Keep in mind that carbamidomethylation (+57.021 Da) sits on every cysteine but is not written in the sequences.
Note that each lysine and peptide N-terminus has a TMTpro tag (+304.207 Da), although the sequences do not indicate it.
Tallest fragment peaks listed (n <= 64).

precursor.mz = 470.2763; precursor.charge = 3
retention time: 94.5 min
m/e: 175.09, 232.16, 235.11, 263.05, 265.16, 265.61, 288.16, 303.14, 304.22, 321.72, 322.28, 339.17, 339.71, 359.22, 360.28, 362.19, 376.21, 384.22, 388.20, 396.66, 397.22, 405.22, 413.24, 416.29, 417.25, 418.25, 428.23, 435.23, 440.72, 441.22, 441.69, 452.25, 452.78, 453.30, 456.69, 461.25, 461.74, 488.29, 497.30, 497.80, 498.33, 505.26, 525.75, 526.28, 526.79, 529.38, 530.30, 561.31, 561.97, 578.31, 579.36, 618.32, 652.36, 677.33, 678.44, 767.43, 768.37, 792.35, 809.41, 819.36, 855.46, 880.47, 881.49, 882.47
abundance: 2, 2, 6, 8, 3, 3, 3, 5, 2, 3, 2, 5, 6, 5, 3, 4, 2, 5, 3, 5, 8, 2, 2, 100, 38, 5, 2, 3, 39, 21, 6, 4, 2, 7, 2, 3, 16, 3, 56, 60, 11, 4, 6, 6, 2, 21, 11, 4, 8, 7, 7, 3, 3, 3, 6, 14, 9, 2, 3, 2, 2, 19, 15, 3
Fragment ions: 175.09 (y1); 288.16 (y2); 359.22 (y3); 416.29 (y4); 529.38 (y5); 265.16 (y5 2+); 321.72 (y6 2+); 452.78 (y8 2+); 376.21 (b1); 505.26 (b2); 652.36 (b3); 767.43 (b4); 880.47 (b5); 440.72 (b5 2+); 497.30 (b6 2+); 417.25 (y4 iso1)
Top hit: AEFDLLGALR, probability 0.99
Modifications: only the fixed ones
Share of listed intensity explained: 50%
Protein match: Transcriptional regulator, MarR family (KY5_0941c, A0A291Q2L3)
Position in protein: 64-73
Precursor neutral mass: 1407.807 Da

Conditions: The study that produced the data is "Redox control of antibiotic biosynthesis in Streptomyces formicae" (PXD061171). Derived from Streptomyces formicae. Recorded for this sample: material: whole-cell biomass; medium: SFM agar; time: 5 days growth. Enzyme used for proteolysis: trypsin. Acquired on Orbitrap Eclipse with CID. Fragments were measured at unit resolution, so match them within 0.5 m/z.